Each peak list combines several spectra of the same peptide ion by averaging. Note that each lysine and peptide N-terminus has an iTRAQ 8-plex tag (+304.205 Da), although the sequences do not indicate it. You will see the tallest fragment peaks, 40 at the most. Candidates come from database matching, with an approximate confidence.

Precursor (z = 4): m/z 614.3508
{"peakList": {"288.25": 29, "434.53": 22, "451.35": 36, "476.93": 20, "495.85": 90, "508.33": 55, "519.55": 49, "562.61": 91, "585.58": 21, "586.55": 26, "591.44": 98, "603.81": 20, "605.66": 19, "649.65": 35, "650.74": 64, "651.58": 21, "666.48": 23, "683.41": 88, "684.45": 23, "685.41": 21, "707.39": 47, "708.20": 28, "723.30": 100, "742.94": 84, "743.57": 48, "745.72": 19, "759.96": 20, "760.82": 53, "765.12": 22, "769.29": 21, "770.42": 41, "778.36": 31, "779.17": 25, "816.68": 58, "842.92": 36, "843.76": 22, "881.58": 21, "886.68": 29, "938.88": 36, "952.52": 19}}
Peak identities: 288.25 (y(2)), 683.41 (y(6)), 770.42 (y(7)), 707.39 (b(7)^2), 742.94 (b(8)^2), 842.92 (b(10)^2), 886.68 (b(11)^2), 666.48 (y(6)-NH3), 476.93 (y(9)-H2O^2), 586.55 (y(5) or b(5)^2), 778.36 (y(15)^2 or b(9)^2), 684.45 (y(6)+i)
Call: YKEAAELAAESPQGILR (99%)
PTMs: only the fixed ones; Cleavages seen: 5 of 16; Order not fixed by the main ion series: Y1-L7, A9-E10, P12-I15, L16-R17

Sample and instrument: The sample is from Arabidopsis thaliana. Precursors were fragmented using CID. Fragment m/z values are accurate only to about 0.5.